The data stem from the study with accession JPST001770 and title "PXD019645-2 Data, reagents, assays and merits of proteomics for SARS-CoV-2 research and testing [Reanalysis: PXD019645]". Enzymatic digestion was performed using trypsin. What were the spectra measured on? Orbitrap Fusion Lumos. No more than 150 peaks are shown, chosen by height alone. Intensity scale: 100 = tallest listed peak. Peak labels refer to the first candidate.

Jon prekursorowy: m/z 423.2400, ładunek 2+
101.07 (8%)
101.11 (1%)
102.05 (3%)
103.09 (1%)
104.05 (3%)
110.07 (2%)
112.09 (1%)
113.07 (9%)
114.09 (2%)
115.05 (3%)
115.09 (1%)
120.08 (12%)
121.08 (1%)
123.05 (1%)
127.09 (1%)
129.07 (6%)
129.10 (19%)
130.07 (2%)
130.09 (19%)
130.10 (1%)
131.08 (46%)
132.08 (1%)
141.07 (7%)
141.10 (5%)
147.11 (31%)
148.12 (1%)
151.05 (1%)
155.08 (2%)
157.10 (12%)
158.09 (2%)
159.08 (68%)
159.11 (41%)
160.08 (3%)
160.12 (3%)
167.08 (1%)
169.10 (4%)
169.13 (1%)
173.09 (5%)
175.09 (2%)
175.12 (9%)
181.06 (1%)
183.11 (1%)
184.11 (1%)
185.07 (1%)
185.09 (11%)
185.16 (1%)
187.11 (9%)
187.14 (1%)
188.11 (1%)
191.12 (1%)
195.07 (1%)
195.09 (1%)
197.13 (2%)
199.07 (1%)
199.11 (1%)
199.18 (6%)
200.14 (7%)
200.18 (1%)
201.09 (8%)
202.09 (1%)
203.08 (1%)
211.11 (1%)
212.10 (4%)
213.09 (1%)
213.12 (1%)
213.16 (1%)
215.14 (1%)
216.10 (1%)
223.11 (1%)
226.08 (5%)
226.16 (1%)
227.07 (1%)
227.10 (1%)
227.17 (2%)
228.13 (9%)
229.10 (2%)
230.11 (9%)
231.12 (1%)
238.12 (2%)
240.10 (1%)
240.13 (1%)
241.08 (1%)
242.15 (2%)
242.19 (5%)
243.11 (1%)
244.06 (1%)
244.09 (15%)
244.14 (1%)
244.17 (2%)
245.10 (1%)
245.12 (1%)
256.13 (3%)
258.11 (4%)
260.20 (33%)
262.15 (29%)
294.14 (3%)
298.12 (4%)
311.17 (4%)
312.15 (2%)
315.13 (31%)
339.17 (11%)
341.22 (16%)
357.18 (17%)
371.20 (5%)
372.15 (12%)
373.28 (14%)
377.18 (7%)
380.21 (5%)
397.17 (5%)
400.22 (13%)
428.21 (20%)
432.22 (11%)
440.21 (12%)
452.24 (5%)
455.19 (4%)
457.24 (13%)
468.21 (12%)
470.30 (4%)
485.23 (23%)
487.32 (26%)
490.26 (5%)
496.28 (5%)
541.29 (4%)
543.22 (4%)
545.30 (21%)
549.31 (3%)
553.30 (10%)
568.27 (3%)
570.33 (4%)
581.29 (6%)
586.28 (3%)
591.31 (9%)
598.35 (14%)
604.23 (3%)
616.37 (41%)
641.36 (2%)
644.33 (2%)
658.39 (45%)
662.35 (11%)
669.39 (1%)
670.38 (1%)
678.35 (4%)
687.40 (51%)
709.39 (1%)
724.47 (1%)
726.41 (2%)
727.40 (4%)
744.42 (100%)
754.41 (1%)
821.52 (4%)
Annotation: y1 +K = 147.11, y2 +L = 260.20, y3 +L = 373.28, y4 +N = 487.32, y4++ = 244.17, y5 +E = 616.37, y6 +A = 687.40, y7 +G = 744.42, b2 +TG = 159.08, b3 +A = 230.11, b6 +ENL = 586.28, y1-H2O = 129.10, y1-NH3 = 130.09, y2-H2O = 242.19, y6-H2O = 669.39, y6-NH3 = 670.38, y7-H2O = 726.41, y7-NH3 = 727.40, b2-H2O = 141.07, b3-H2O = 212.10, b5-H2O = 455.19, b6-H2O = 568.27, a2 = 131.08, internal-GA-CO = 101.07, internal-GA = 129.07, internal-AE-CO = 173.09, internal-LL-CO = 199.18, internal-NL-CO = 200.14, internal-AE = 201.09, internal-EN-CO = 216.10, internal-EN-H2O = 226.08, internal-LL = 227.17, internal-NL = 228.13, internal-GAE-H2O = 240.10, internal-EN = 244.09, internal-GAE = 258.11, internal-AEN = 315.13, internal-ENL-H2O = 339.17, internal-NLL = 341.22, internal-ENL = 357.18, internal-GAEN = 372.15, internal-AENL = 428.21, Imm-K = 101.11, Imm-E = 102.05, internal-GA 13C = 130.07, y1-H2O 13C = 130.10, a2 13C = 132.08, y1 13C = 148.12, b2 13C = 160.08, internal-LL-CO 13C = 200.18, internal-AE 13C = 202.09, b3 13C = 231.12, internal-EN 13C = 245.10
Best hit: TGAENLLK
Certainty: 99%
Alternatives: none close
Calculated mass: 844.4654 Da
Share of listed intensity explained: 59%
Neutral mass: 844.465 Da